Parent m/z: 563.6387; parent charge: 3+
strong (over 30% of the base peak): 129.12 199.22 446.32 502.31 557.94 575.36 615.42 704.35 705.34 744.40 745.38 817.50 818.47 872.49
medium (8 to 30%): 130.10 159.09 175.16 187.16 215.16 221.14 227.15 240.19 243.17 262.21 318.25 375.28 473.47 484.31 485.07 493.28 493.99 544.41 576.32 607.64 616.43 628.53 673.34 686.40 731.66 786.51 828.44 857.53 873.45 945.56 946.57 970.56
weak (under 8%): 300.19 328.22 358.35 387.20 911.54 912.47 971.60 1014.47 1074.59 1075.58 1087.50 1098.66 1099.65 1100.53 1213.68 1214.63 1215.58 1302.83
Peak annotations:
ion	m/z
a1	129.12
y1	175.16
y2	262.21
y3-NH3	358.35
y3	375.28
b3	387.20
y4	446.32
y8^2	473.47
b4-H2O or b8-H2O^2	484.31
b8^2	493.28
b4	502.31
y5	575.36
y5 iso1	576.32
b5	615.42
b5 iso1	616.43
y6-H2O	686.40
y6	704.35
y6 iso1	705.34
b6	744.40
b6 iso1	745.38
y7	817.50
y7 iso1	818.47
b7	872.49
b7 iso1	873.45
y8	945.56
y9	1074.59
y9 iso1	1075.58
y11	1302.83
Best match: RMVDLEKLEEALSR
Certainty: 99%
Modifications: none; Molecular formula: C71H125N21O24S; Calculated monoisotopic mass: 1687.8927 Da; Precursor error: +0.9 ppm; Intensity explained: 66%; Bond coverage: 11 of 13; Species: Mus musculus; Order taken from the database: R1-V3

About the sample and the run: Source organism: Mus musculus. Recorded for this sample: strain: TX1072 female embryonic stem cell line or derived clone; material: embryonic stem cell nuclear extract; extract: anti-FLAG immunoprecipitation, on-bead digest. The enzyme used for digestion was trypsin. Data were collected with HCD fragmentation on Orbitrap Fusion. Fragment masses are of low resolution, good to about 0.5 m/z.